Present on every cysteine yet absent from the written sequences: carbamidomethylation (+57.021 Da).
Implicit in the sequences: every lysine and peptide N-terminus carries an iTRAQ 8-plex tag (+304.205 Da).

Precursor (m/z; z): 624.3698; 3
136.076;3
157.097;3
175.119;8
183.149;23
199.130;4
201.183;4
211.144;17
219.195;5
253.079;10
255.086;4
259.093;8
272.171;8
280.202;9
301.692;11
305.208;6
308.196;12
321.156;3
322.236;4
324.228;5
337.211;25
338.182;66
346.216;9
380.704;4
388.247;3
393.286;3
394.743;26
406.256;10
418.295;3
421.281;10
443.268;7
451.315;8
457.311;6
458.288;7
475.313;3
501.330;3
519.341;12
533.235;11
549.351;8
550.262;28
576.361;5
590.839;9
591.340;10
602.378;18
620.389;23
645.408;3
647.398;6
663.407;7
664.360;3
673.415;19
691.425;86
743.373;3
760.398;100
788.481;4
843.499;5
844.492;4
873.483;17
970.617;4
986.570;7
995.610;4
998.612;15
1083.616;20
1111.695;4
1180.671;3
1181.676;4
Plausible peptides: {"TLTAPPILPLPDYR": "99%"}
Modified residues: only the fixed ones
Theoretical neutral mass: 1870.0871 Da
Precursor mass error: +0.3 ppm
Share of listed intensity explained: 72%
Backbone bonds with an ion: 11 of 13
Marked peaks: y1+ (175.119), y2+ (338.182), y4+ (550.262), y6+ (760.398), y6++ (380.704), y7+ (873.483), y8+ (986.570), y9+ (1083.616), y10+ (1180.671), y10++ (590.839), b1+ (406.256), b2+ (519.341), b3+ (620.389), b4+ (691.425), b5+ (788.481), b7+ (998.612), b8+ (1111.695), y2-NH3+ (321.156), y4-NH3+ (533.235), y6-NH3+ (743.373), b2-H2O+ (501.330), b3-H2O+ (602.378), b4-H2O+ (673.415), a7+ (970.617), internal-PI-CO (183.149), internal-PI (211.144), internal-PPI (308.196), internal-PIL (324.228), internal-PPIL (421.281), Imm-Y (136.076), y10++ isotope (591.340), y10+ isotope (1181.676)

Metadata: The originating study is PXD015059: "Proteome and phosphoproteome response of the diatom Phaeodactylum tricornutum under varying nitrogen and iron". The sample material stems from Phaeodactylum tricornutum. Conditions of this sample: material: cells. The proteins were cleaved with trypsin. Instrument for these spectra: LTQ Orbitrap Velos.